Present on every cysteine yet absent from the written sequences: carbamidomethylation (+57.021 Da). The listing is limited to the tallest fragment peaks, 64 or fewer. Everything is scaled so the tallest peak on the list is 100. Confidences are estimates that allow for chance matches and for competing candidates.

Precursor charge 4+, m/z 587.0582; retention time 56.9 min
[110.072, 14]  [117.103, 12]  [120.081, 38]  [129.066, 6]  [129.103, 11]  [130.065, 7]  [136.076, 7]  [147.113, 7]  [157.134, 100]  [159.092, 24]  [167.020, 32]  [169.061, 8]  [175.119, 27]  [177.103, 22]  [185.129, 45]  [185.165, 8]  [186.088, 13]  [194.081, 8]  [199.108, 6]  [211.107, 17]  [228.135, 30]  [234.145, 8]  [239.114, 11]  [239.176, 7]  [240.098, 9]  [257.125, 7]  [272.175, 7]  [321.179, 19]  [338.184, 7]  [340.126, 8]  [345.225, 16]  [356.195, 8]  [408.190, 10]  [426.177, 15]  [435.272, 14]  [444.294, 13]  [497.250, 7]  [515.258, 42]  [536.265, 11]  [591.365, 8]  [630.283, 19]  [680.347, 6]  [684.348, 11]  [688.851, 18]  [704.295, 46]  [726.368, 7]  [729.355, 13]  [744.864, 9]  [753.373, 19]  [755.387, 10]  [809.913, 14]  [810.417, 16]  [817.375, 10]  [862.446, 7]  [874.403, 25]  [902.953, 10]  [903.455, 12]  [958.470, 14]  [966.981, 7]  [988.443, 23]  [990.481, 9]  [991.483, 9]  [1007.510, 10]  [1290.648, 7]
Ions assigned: 110.072 -> Imm-H | 129.103 -> y1-18 | 136.076 -> Imm-Y | 147.113 -> y1 | 157.134 -> a2 | 159.092 -> Imm-W | 185.129 -> b2 | 228.135 -> int. VQ | 234.145 -> y2 | 257.125 -> int. QQ | 321.179 -> y3 | 356.195 -> int. VQQ | 497.250 -> y5-18 | 515.258 -> y5 | 630.283 -> y6 | 688.851 -> y12(2+) | 729.355 -> y7 | 744.864 -> y13-17(2+) | 753.373 -> y13(2+) | 809.913 -> y14(2+) | 810.417 -> y14(2+)+i | 902.953 -> y15(2+) | 903.455 -> y15(2+)+i | 958.470 -> y9 | 966.981 -> y16(2+)
Best candidate: AIVQQWLEYRVTQVDGHSSK via the M+1 peak (high, 90%)
Formula: C104H162N30O32
Share of listed intensity explained: 48%
Bonds covered: 13 of 19
Source protein: Eukaryotic translation elongation factor 1 epsilon-1 (EEF1E1, O43324)
Taxon: Homo sapiens

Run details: The origin of the sample is Homo sapiens. Digested with trypsin. Fragmentation method: HCD.